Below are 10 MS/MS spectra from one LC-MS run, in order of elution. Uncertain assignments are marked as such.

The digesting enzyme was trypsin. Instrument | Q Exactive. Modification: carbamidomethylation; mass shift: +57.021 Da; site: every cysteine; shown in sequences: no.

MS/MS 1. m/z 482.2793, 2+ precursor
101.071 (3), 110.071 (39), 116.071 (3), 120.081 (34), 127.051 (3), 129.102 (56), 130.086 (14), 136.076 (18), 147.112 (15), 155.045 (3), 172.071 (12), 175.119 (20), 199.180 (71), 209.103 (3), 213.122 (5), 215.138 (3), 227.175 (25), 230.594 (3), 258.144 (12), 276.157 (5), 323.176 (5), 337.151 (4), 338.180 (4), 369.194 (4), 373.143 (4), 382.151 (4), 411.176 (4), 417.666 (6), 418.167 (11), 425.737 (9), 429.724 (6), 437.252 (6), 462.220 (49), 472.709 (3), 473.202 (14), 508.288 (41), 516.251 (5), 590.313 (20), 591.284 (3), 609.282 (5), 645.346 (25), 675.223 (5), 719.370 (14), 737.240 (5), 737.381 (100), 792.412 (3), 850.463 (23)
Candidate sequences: {"IIFKGEEK": "strong, 95%"}
Precursor neutral mass: 962.544 Da
Explained peaks: 120.081 immonium F; 129.102 y1-H2O; 130.086 y1-NH3; 147.112 y1; 199.180 a2; 227.175 b2; 258.144 y2-H2O; 276.157 y2; 369.194 y6^2+; 425.737 y7^2+; 462.220 y4; 590.313 y5; 719.370 y6-H2O; 737.381 y6; 850.463 y7

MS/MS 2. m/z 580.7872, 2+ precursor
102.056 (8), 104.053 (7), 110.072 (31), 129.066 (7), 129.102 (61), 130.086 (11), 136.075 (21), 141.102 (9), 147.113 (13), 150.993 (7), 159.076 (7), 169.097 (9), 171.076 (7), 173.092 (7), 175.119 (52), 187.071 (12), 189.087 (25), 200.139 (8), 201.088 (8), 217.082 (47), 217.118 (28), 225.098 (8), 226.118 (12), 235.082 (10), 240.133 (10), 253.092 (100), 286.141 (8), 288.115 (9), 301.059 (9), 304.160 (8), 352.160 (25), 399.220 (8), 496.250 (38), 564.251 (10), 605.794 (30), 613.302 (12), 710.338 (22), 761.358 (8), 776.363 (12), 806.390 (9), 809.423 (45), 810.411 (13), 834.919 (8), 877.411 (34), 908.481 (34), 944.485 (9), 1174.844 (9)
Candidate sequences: {"DHVVVDYGTR": "moderate, 80%"}
Precursor neutral mass: 1159.560 Da
Explained peaks: 110.072 immonium H; 136.075 immonium Y; 159.076 internal GT; 175.119 y1; 225.098 a2; 235.082 b2-H2O; 253.092 b2; 352.160 b3; 496.250 y4; 710.338 y6; 809.423 y7; 908.481 y8

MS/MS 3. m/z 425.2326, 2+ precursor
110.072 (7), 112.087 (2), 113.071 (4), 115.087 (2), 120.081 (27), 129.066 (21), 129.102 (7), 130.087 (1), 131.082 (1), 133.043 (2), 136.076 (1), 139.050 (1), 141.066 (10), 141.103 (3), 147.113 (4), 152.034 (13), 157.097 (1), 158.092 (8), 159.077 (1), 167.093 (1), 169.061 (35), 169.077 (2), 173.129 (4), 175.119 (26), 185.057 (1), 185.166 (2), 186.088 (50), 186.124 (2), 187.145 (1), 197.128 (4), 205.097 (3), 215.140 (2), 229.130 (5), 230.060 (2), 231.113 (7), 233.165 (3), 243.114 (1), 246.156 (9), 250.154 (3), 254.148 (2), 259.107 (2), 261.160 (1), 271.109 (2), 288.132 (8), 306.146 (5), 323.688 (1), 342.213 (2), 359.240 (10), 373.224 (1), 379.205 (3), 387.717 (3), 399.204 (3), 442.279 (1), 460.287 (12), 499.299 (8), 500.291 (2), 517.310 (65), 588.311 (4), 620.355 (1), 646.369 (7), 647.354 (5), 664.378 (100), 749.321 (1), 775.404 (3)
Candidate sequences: {"GQFGTLAR": "strong, 95%"}
Precursor neutral mass: 848.451 Da
Explained peaks: 112.087 immonium R-NH3; 120.081 immonium F; 131.082 internal GT-CO; 141.066 internal GT-H2O; 158.092 a2; 159.077 internal GT; 169.061 b2-NH3; 175.119 y1; 186.088 b2; 187.145 internal TL-CO; 197.128 internal TL-H2O; 205.097 internal FG; 215.140 internal TL; 229.130 y2-NH3; 246.156 y2; 250.154 y5-H2O^2+; 288.132 internal FGT-H2O; 306.146 internal FGT; 323.688 y6-H2O^2+; 342.213 y3-NH3; 359.240 y3; 387.717 y7-H2O^2+; 442.279 y4-H2O; 460.287 y4; 499.299 y5-H2O; 517.310 y5; 646.369 y6-H2O; 647.354 y6-NH3; 664.378 y6; 775.404 y7-NH3

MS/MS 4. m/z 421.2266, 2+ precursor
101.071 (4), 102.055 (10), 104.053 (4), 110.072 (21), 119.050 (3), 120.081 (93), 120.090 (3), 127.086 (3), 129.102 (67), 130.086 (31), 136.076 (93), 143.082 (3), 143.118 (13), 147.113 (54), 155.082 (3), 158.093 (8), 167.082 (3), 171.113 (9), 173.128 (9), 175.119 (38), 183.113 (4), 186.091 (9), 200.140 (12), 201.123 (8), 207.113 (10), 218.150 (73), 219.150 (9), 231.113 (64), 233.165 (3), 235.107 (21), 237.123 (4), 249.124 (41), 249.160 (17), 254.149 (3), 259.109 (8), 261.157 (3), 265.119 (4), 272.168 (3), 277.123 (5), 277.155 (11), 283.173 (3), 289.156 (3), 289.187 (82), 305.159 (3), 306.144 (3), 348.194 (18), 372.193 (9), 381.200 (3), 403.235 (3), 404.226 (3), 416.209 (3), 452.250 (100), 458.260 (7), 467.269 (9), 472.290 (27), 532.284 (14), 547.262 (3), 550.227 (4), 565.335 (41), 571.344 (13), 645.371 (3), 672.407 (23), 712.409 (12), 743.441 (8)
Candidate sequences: {"EFLYAAK": "strong, 95%"}
Precursor neutral mass: 840.439 Da
Explained peaks: 102.055 a1; 120.081 immonium F; 129.102 y1-H2O; 130.086 y1-NH3; 136.076 immonium Y; 143.082 internal AA; 147.113 y1; 200.140 y2-H2O; 201.123 y2-NH3; 207.113 internal YA-CO; 218.150 y2; 235.107 internal YA; 249.124 a2; 249.160 internal LY-CO; 259.109 b2-H2O; 277.123 b2; 277.155 internal LY; 283.173 y5^2+; 289.187 y3; 306.144 internal YAA; 348.194 y6-NH3^2+; 372.193 b3-H2O; 452.250 y4; 565.335 y5; 712.409 y6

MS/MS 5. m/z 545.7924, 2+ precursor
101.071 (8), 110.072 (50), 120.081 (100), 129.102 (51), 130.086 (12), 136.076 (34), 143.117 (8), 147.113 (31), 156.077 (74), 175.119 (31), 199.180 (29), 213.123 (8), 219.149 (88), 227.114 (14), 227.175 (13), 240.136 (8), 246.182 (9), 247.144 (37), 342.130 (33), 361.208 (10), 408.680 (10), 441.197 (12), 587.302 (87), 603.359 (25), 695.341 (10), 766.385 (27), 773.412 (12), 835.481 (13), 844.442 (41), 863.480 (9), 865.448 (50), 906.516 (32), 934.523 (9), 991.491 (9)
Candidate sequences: {"VFASVPEDVK": "very strong, 99%"}
Precursor neutral mass: 1089.570 Da
Explained peaks: 120.081 immonium F; 129.102 y1-H2O; 130.086 y1-NH3; 147.113 y1; 219.149 a2; 246.182 y2; 247.144 b2; 342.130 internal PED; 361.208 y3; 441.197 internal VPED; 587.302 y5; 773.412 y7; 844.442 y8

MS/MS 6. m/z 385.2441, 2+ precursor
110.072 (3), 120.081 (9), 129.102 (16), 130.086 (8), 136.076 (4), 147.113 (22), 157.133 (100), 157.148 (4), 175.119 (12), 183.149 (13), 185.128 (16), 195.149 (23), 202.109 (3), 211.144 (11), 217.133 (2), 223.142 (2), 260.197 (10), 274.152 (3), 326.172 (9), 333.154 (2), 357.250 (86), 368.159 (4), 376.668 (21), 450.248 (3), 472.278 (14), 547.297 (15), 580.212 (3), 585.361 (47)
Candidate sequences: {"AILDPLK": "strong, 90%"}
Precursor neutral mass: 768.474 Da
Explained peaks: 129.102 y1-H2O; 130.086 y1-NH3; 147.113 y1; 157.133 a2; 183.149 internal PL-CO; 185.128 b2; 211.144 internal PL; 260.197 y2; 326.172 internal LDP; 357.250 y3; 472.278 y4; 585.361 y5

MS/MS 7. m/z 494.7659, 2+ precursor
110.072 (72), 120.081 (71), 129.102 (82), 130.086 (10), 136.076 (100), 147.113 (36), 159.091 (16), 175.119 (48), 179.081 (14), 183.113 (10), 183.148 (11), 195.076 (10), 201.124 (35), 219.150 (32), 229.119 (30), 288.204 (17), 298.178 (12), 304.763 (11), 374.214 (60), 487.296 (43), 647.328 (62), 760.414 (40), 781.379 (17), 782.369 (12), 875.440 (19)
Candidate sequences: {"LDICIGAAR": "very strong, 99%"}
Precursor neutral mass: 987.517 Da
Explained peaks: 175.119 y1; 201.124 a2; 229.119 b2; 374.214 y4; 487.296 y5; 647.328 y6; 760.414 y7; 875.440 y8

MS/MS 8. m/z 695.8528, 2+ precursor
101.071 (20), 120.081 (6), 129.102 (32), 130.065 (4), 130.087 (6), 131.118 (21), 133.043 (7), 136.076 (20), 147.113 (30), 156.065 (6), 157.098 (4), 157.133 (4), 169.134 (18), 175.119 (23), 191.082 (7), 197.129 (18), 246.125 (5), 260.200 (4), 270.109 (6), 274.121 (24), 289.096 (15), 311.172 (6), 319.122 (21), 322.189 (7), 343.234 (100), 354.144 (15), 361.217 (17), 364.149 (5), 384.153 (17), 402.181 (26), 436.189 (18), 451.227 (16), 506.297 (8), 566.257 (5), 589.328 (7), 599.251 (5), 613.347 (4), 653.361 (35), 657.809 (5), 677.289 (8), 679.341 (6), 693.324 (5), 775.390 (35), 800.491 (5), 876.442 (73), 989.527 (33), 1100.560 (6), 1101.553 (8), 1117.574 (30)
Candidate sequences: {"CLQLLYMFFR": "moderate, 75%"}
Precursor neutral mass: 1389.691 Da
Explained peaks: 101.071 immonium Q; 120.081 immonium F; 133.043 a1; 136.076 immonium Y; 175.119 y1; 246.125 a2; 274.121 b2; 322.189 y2; 402.181 b3; 876.442 y6; 989.527 y7; 1100.560 y8-NH3; 1117.574 y8

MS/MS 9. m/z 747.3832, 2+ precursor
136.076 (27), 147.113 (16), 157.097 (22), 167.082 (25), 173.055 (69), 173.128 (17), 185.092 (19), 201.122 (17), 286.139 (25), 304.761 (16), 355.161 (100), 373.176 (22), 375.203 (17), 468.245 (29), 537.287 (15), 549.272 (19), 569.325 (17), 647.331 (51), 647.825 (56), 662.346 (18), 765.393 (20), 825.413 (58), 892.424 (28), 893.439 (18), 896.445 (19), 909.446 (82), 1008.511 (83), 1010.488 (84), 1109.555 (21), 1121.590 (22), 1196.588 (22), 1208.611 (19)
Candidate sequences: {"LSPSVNAYLSEASR": "very strong, 99%"}
Precursor neutral mass: 1492.752 Da
Explained peaks: 136.076 immonium Y; 173.128 a2; 201.122 b2; 647.331 y12^2+; 662.346 y6; 825.413 y7; 896.445 y8; 1010.488 y9; 1109.555 y10; 1196.588 y11

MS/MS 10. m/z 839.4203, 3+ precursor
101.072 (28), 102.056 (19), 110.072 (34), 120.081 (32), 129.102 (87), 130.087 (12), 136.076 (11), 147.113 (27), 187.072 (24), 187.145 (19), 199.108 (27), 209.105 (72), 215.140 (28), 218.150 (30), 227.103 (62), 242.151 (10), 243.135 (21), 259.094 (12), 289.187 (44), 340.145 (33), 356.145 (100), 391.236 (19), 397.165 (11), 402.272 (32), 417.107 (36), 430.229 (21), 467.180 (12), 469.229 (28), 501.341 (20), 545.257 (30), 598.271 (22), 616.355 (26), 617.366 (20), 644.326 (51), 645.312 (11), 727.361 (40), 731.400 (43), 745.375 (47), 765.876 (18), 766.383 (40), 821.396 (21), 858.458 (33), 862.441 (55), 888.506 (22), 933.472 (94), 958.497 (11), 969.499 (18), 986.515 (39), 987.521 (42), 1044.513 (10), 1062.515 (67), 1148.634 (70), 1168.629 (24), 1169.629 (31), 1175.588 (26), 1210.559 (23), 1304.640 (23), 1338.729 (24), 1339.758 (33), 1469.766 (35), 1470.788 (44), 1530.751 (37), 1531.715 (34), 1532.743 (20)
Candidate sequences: no confident match
Precursor neutral mass: 2515.239 Da